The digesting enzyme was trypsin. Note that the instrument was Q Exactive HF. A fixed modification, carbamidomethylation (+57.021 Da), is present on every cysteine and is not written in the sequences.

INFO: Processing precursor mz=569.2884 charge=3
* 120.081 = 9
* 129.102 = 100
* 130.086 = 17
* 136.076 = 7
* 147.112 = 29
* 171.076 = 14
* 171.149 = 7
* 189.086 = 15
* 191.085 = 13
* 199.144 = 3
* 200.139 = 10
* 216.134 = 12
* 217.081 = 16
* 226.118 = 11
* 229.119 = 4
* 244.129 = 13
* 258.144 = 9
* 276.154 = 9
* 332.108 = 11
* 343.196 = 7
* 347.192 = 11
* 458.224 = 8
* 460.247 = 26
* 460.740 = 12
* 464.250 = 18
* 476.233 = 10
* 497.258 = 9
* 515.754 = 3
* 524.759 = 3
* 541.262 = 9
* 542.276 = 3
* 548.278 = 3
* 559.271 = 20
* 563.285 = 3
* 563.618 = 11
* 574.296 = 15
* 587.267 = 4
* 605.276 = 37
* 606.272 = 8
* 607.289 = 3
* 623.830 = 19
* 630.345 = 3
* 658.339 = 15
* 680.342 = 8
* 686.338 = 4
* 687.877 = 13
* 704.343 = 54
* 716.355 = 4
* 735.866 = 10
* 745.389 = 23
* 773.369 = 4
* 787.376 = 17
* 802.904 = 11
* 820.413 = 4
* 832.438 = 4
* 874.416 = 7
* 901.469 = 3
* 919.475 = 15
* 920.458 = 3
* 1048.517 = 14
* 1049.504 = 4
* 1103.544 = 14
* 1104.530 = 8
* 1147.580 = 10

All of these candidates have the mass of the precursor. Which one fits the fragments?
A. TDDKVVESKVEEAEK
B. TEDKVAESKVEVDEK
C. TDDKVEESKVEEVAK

A - TDDKVVESKVEEAEK. b and y ion matches: 22 for A, 5 for B and 10 for C.

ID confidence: secure
Labelled peaks: 129.102 [y1-H2O], 704.343 [y6], 605.276 [y5], 147.112 [y1], 745.389 [y13++], 559.271 [b5], 623.830 [y11++], 130.086 [y1-NH3], 787.376 [b7], 217.081 [b2], 658.339 [b6], 919.475 [y8], 574.296 [y10++], 189.086 [a2], 1048.517 [y9], 244.129 [int(DK)], 687.877 [y12++], 216.134 [int(SK)], 332.108 [b3], 802.904 [y14++], 563.618 [precursor-NH3+++], 347.192 [y3], 1147.580 [y10], 476.233 [y4], 541.262 [b5-H2O], 258.144 [y2-H2O], 276.154 [y2], 458.224 [y4-H2O], 874.416 [b8], 343.196 [int(DKV)], 171.149 [int(VV-CO)], 229.119 [int(VE)], 686.338 [y6-H2O], 587.267 [y5-H2O], 832.438 [y7], 199.144 [int(VV)], 515.754 [y9-H2O++], 901.469 [y8-H2O], 630.345 [a6], 524.759 [y9++], 563.285 [precursor-H2O+++]